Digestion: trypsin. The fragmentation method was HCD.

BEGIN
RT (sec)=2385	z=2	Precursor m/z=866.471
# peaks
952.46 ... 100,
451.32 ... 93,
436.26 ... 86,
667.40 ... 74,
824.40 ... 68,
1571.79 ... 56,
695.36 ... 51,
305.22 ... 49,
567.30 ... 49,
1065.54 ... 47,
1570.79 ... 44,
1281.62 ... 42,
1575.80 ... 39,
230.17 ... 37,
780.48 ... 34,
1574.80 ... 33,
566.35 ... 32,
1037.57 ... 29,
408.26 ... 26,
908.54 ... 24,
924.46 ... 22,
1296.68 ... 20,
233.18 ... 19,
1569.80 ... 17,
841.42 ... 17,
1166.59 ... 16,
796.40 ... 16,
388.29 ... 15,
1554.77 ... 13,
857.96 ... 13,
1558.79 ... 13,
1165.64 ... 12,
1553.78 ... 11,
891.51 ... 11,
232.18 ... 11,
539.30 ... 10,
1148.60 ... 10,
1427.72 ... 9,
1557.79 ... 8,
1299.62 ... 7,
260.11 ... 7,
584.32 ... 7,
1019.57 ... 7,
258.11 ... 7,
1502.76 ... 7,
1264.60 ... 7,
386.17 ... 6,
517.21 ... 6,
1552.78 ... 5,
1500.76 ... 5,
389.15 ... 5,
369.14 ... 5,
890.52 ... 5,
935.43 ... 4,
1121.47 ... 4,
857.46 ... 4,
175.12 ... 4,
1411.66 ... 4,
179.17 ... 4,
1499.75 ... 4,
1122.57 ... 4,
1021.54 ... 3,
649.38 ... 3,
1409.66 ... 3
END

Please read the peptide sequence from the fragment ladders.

Precursor m/z 866.471 at 2+ works out to 1730.927 Da neutral mass.

y fragments, read from the C-terminus, starting with one water and one proton (19.018):
y1 451.32: +432.30 = K(+304.21)
y2 566.35: +115.03 = D
y3 667.40: +101.05 = T
y4 780.48: +113.08 = L/I
y5 908.54: +128.06 = Q
y6 1037.57: +129.03 = E
y7 1165.64: +128.07 = Q
y8 1296.68: +131.04 = M
Last y ion to MH+: 435.25 = M with the terminal +304.21

b ladder (N-terminus first), start = proton (1.007):
b1 436.26: +435.25 = M with the terminal +304.21
b2 567.30: +131.04 = M
b3 695.36: +128.06 = Q
b4 824.40: +129.04 = E
b5 952.46: +128.06 = Q
b6 1065.54: +113.08 = L/I
b7 1166.59: +101.05 = T
b8 1281.62: +115.03 = D
Delta mass, final b ion to full peptide (MH+ minus water): 432.30 = K(+304.21)

The matched peptide reads [TMTpro]-MMQEQITDK[TMTpro] and has a calculated mass of 1730.919 Da. The masses do not tell L from I, so that choice is not read from the ladders.

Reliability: 99%
Assignments:
QE internal 258.11
MQ internal 260.11
whole tag 305.22
QEQ internal 386.17
MQE internal 389.15
a1 408.26
b1 436.26
y1 451.32
MQEQ internal 517.21
a2 539.30
y2 566.35
b2 567.30
y3-18 649.38
y3 667.40
b3 695.36
y4 780.48
a4 796.40
b4 824.40
prec-18^2+ 857.46
prec-17^2+ 857.96
y5-18 890.52
y5-17 891.51
y5 908.54
a5 924.46
b5-17 935.43
b5 952.46
y6-18 1019.57
y6 1037.57
b6 1065.54
y7 1165.64
b7 1166.59
b8 1281.62
y8 1296.68